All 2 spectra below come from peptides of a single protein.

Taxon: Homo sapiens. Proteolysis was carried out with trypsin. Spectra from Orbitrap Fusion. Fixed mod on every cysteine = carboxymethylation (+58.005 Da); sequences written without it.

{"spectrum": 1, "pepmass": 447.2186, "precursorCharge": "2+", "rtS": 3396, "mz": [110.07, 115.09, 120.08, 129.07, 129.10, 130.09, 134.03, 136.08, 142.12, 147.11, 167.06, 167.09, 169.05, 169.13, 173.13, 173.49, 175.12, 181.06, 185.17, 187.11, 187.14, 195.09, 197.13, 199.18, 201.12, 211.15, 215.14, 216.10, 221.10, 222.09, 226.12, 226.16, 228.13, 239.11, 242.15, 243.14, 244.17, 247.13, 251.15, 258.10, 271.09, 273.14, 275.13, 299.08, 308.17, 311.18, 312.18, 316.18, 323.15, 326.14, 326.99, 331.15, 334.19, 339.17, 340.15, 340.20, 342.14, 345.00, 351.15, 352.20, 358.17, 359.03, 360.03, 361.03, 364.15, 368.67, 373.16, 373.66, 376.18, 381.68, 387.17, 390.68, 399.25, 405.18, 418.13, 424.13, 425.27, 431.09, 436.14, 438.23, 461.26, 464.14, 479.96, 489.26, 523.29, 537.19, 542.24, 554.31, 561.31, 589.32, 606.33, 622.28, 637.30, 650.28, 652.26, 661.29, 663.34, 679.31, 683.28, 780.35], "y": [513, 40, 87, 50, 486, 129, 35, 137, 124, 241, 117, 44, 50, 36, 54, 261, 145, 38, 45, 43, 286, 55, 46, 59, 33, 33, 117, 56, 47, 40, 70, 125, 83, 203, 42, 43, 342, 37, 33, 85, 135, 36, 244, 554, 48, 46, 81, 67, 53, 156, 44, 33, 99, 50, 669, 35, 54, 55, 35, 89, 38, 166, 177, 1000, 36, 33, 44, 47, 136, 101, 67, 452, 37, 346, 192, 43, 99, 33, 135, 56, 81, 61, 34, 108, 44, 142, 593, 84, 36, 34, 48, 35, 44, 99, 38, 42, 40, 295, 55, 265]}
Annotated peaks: y1 +K at 147.11, y2 +P at 244.17, y3 +C at 405.18, y4 +H at 542.24, y5 +H at 679.31, y5++ at 340.15, y6 +T at 780.35, y6++ at 390.68, b2 +IT at 215.14, b3 +H at 352.20, b4 +H at 489.26, b5 +C at 650.28, y1-H2O at 129.10, y1-NH3 at 130.09, y2-H2O at 226.16, y3-H2O at 387.17, y6-H2O++ at 381.68, b2-H2O at 197.13, b3-H2O at 334.19, a2 at 187.14, a4 at 461.26, a5 at 622.28, int THH-H2O at 358.17, int THH at 376.18, int HHC at 436.14, int THHC at 537.19, Imm-H at 110.07
Interpretation: ITHHCPK [very high]

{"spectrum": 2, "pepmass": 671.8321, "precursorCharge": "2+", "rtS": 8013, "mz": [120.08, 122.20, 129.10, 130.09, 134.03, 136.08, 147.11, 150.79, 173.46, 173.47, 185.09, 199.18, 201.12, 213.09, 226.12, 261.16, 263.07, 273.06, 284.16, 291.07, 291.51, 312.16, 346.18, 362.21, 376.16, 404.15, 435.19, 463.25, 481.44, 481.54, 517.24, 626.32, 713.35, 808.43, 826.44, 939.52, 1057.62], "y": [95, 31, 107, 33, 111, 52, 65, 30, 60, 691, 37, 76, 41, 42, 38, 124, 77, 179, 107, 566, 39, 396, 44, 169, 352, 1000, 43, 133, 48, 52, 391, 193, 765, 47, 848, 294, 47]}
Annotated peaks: y1 +K at 147.11, y2 +N at 261.16, y3 +T at 362.21, y4 +T at 463.25, y5 +Y at 626.32, y6 +S at 713.35, y7 +I at 826.44, y8 +L at 939.52, b2 +(fo)-TC at 291.07, b3 +L at 404.15, b4 +L at 517.24, y1-H2O at 129.10, y1-NH3 at 130.09, y7-H2O at 808.43, b2-H2O at 273.06, a2 at 263.07, a3 at 376.16, int IS at 201.12, Imm-Y at 136.08
Interpretation: (fo)-TCLLISYTTNK [high]

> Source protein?
Cell division control protein 42 homolog (CDC42, P60953).

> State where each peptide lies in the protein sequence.
TCLLISYTTNK (17-27), ITHHCPK (101-107).

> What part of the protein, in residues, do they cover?
The coverage comes to 18 of 191 residues, or 9%.